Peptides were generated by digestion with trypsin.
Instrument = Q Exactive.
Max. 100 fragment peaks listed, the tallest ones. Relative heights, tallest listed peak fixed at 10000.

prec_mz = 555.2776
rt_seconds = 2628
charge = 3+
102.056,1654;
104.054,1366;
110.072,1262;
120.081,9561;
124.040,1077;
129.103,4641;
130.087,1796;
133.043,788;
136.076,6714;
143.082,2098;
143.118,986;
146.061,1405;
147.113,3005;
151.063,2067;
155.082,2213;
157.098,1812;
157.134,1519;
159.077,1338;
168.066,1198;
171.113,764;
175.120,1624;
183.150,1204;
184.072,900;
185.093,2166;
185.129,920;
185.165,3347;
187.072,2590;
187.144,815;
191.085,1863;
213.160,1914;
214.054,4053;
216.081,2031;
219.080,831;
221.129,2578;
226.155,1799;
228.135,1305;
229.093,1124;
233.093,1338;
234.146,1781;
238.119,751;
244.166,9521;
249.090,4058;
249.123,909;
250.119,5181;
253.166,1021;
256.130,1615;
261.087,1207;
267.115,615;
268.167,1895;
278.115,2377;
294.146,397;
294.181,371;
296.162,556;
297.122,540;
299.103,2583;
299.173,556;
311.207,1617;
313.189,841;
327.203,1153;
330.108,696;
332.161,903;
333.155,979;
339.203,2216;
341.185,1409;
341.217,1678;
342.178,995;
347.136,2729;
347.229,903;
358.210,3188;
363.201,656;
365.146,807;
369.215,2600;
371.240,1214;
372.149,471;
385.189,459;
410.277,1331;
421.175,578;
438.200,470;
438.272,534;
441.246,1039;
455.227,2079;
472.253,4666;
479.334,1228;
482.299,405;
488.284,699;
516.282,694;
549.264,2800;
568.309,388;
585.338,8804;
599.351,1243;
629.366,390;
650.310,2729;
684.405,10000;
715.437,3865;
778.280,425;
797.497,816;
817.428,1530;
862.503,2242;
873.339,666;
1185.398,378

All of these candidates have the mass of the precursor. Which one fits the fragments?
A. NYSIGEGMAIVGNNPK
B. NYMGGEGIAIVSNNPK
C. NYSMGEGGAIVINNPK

Selected: C, NYSMGEGGAIVINNPK. Match counts for b and y ions: 6 for A, 5 for B and 9 for C.

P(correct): 99%
Peaks accounted for: y6 at 684.405 | y2 at 244.166 | y5 at 585.338 | immonium Y at 136.076 | a2 at 250.119 | y4 at 472.253 | y1-H2O at 129.103 | y3 at 358.210 | y1 at 147.113 | b3-H2O at 347.136 | b2 at 278.115 | y4-NH3 at 455.227 | y2-H2O at 226.155 | y1-NH3 at 130.087 | int(GAIV) at 341.217 | immonium E at 102.056 | y3-NH3 at 341.185 | immonium M at 104.054 | b2-NH3 at 261.087 | int(VIN) at 327.203 | int(VINN) at 441.246 | int(INN) at 342.178 | y7 at 797.497 | b3 at 365.146 | int(GGAI) at 299.173 | b8-H2O at 778.280 | y5-NH3 at 568.309